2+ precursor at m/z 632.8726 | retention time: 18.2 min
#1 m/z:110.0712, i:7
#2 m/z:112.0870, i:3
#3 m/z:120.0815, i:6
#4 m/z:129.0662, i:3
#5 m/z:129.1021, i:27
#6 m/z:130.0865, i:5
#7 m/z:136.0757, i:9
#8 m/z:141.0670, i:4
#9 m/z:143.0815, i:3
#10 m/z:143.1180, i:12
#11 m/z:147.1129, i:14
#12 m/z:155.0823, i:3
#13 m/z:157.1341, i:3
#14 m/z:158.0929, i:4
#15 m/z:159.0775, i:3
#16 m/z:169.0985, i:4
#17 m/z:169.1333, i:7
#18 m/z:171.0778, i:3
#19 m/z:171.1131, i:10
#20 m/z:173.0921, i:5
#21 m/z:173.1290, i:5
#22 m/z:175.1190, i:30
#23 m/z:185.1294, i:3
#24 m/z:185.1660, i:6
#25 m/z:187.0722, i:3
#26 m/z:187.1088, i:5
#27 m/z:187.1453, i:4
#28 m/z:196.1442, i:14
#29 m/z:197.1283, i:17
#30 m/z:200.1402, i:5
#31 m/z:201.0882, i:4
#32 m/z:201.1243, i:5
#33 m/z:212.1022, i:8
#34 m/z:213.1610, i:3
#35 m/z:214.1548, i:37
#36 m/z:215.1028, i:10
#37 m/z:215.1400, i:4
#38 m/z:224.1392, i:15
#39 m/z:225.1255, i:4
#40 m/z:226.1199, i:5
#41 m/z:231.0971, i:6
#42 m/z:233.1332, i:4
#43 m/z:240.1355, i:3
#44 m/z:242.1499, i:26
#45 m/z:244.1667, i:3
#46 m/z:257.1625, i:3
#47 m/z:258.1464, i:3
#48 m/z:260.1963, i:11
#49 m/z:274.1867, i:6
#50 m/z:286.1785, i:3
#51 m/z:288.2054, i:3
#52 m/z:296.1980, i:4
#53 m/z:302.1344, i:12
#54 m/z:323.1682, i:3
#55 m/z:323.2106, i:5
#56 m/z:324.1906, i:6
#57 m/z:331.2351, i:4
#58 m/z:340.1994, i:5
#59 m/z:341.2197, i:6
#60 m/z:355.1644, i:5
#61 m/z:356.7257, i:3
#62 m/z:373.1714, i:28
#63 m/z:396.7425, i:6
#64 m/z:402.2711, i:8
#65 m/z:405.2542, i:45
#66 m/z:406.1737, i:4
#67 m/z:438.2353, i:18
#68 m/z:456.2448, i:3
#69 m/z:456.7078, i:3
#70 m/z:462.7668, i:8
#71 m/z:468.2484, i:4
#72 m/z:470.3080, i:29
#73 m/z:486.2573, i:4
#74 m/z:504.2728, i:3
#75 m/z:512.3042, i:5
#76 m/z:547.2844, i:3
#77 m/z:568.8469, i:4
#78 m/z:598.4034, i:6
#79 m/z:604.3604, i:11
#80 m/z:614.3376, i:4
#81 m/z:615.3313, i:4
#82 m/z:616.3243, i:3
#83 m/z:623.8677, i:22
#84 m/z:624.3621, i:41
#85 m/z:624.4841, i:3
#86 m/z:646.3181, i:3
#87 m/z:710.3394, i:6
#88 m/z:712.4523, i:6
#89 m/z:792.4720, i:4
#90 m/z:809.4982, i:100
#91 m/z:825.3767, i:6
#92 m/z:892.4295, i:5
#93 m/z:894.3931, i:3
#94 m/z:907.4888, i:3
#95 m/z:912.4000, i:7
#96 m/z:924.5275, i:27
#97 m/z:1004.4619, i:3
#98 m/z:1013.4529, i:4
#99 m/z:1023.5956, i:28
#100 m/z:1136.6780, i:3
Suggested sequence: QLVDPNKPVVR, probability 99%
Elemental formula: C56H97N17O16; Monoisotopic mass: 1263.7299 Da; Measured neutral mass: 1263.731 Da; Residues whose order the peaks leave open: P8-V9
Peak labels: 175.12 -> y1; 274.19 -> y2; 470.31 -> y4; 598.40 -> y5; 712.45 -> y6; 356.73 -> y6²⁺; 809.50 -> y7; 405.25 -> y7²⁺; 924.53 -> y8; 462.77 -> y8²⁺; 1023.60 -> y9; 512.30 -> y9²⁺; 1136.68 -> y10; 568.85 -> y10²⁺; 242.15 -> b2; 341.22 -> b3; 456.24 -> b4; 158.09 -> y1-NH3; 257.16 -> y2-NH3; 792.47 -> y7-NH3; 396.74 -> y7-NH3²⁺; 224.14 -> b2-H2O; 225.13 -> b2-NH3; 323.21 -> b3-H2O; 324.19 -> b3-NH3; 438.24 -> b4-H2O; 214.15 -> a2; 623.87 -> precursor-H2O²⁺; 624.36 -> precursor-NH3²⁺; 169.13 -> PV-CO internal; 185.17 -> LV-CO internal; 187.11 -> VD-CO internal; 197.13 -> PV internal; 212.10 -> PN internal; 213.16 -> LV internal; 215.10 -> VD internal; 296.20 -> PVV internal; 340.20 -> PNK internal; 112.09 -> imm. R-NH3

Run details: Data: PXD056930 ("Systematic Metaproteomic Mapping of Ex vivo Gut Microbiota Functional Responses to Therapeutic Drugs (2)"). Experimental condition: organism: human gut metagenome; material: feces (ex vivo cultured gut microbiota). Proteins were digested with trypsin. Instrument: Orbitrap Exploris 480; fragmentation: HCD.